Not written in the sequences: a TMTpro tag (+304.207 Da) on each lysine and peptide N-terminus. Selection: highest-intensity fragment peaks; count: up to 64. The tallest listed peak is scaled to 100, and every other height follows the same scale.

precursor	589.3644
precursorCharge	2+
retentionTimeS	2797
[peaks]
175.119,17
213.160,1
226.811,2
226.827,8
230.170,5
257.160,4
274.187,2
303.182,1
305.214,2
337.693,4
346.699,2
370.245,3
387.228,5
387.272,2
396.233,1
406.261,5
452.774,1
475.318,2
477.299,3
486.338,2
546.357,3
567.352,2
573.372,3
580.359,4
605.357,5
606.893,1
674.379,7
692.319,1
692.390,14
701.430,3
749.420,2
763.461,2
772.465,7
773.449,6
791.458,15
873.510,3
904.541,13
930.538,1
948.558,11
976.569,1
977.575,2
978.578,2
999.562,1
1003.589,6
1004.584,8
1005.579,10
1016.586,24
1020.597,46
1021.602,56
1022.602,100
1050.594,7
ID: TAQSVLVR (99%)
PTMs: only the fixed ones; Molecular formula: C45[13C]7H93N13[15N]2O15; Precursor mass error: -0.7 ppm; Intensity explained: 27%; Bond coverage: 7 of 7; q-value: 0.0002; Order taken from the database: none
Identified fragments:
175.119  y1
257.160  y2-NH3
274.187  y2
305.214  intact tag
370.245  y3-NH3
387.272  y3
406.261  b1
477.299  b2
486.338  y4
573.372  y5
580.359  precursor-H2O²⁺
605.357  b3
674.379  b4-H2O
692.390  b4
701.430  y6
763.461  a5
772.465  y7
773.449  b5-H2O
791.458  b5
904.541  b6

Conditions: Digestion of the proteins employed trypsin. Run on Orbitrap Fusion Lumos.